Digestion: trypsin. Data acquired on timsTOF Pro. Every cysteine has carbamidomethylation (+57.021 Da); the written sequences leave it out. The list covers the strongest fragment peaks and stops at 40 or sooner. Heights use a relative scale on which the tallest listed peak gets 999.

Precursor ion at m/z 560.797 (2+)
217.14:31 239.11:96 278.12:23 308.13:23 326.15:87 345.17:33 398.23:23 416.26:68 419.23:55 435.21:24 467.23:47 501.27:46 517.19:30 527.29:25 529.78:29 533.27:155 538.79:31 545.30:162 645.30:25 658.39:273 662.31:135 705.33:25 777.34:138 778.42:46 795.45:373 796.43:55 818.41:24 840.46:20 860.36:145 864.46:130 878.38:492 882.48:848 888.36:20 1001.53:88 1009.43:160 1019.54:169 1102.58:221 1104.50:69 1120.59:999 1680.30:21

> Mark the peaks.
y4: 416.26
y5 +E: 545.30
y6 +L: 658.39
y7 +H: 795.45
y7++: 398.23
y8 +S: 882.48
y9 +H: 1019.54
b2 +TH: 239.11
b3 +S: 326.15
b6 +HLE: 705.33
b7 +L: 818.41
y7-NH3: 778.42
y8-H2O: 864.46
y9-H2O: 1001.53
y9-H2O++: 501.27
b3-H2O: 308.13
prec: 1120.59

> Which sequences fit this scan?
1. THSHLELAGR, probability 0.99
Probable co-eluting peptide: IMTDENGQSK, charge 2, m/z 561.76; its peaks: y4 419.23, y5 533.27, y6 662.31, y7 777.34, y8 878.38, y9 1009.43